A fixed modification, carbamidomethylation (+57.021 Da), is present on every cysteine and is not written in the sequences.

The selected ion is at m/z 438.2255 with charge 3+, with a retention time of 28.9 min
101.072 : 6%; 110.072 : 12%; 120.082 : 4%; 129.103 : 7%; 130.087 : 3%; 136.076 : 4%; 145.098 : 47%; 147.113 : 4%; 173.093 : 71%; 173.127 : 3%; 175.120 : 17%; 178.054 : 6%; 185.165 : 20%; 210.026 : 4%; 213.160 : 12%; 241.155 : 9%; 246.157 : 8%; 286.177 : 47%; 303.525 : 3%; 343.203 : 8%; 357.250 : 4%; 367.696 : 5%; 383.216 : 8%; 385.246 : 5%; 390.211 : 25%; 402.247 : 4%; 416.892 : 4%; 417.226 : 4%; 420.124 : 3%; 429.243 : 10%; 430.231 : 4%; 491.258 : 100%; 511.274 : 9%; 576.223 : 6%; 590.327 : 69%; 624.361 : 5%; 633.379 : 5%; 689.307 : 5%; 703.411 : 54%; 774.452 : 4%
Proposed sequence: HYM(ox)AGILQHAR
Est. probability: 90%
PTMs: oxidation on M3
Chemical formula: C57H89N19O15S
Precursor mass error: +3.1 ppm
Backbone bonds with an ion: 6 of 10
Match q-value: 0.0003
Measured neutral mass: 1311.655 Da
Ions assigned: immonium Q 101.072; immonium H 110.072; immonium Y 136.076; y1 175.120; y2 246.157; y3 383.216; precursor-CH4SO 3+ 416.892; precursor-CH4SO 3+ isotope 417.226; y4 511.274; b5 576.223; y5 624.361; b6 689.307
Another precursor seems to contribute: TALVTGASR, 2+, precursor 438.25. Ions: b2 173.093; b3 286.177; b4 385.246; y4 390.211; y5 491.258; y6 590.327; y7 703.411; y8 774.452

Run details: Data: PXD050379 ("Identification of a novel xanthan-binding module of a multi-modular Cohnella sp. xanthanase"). The sample derives from Cohnella sp. Recorded for this sample: strain: 56 VKM B-36720; genome: JAZDQE000000000; material: culture supernatant (secretome); extract: in-gel tryptic digest. Protease used: trypsin. Instrument = Q Exactive HF; fragmentation = HCD.